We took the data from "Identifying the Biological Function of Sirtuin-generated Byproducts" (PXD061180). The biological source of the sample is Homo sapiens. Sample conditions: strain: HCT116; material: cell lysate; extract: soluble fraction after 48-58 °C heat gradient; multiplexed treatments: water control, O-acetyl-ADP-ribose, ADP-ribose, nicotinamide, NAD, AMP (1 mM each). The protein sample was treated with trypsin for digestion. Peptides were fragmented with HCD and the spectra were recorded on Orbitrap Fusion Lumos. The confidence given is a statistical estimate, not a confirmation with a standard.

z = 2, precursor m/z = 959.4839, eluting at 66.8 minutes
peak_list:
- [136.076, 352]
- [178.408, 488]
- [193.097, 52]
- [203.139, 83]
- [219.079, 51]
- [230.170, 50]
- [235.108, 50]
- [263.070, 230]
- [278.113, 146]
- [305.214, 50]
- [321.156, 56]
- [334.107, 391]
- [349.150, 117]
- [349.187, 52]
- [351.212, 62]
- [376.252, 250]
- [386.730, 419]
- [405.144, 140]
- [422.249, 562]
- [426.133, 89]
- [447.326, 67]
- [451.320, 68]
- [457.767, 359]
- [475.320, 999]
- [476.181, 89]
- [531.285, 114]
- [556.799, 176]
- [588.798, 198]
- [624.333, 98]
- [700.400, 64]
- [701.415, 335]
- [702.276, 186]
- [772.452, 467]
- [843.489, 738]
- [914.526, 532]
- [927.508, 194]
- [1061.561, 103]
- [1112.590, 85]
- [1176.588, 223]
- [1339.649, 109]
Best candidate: [TMTpro]-AVPEAAAM[Oxidation]DYVGGYAL, very strong
Modified residues: a TMTpro tag on the N-terminus and oxidation on M8
Formula: C80[13C]7H133N17[15N]2O27S
Calculated mass: 1916.9515 Da
Precursor mass error: +0.9 ppm
Share of listed intensity explained: 63%
Cleavages seen: 10 of 15
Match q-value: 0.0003
Organism: Homo sapiens
Cleavage: one end was not made by the enzyme
Stretches of unproven order: P3-E4, V11-Y14, A15-L16
Identified fragments: 136.076 -> Imm-Y, 203.139 -> y2, 219.079 -> internal AM[Oxidation], 235.108 -> internal YA, 263.070 -> internal M[Oxidation]D, 278.113 -> internal GGY, 305.214 -> intact tag, 334.107 -> internal AM[Oxidation]D, 349.150 -> internal GGYA, 376.252 -> b1, 405.144 -> internal AAM[Oxidation]D, 426.133 -> internal M[Oxidation]DY, 447.326 -> a2, 475.320 -> b2, 701.415 -> b4, 772.452 -> b5, 843.489 -> b6, 914.526 -> b7, 1061.561 -> b8, 1112.590 -> b9-CH4SO, 1176.588 -> b9, 1339.649 -> b10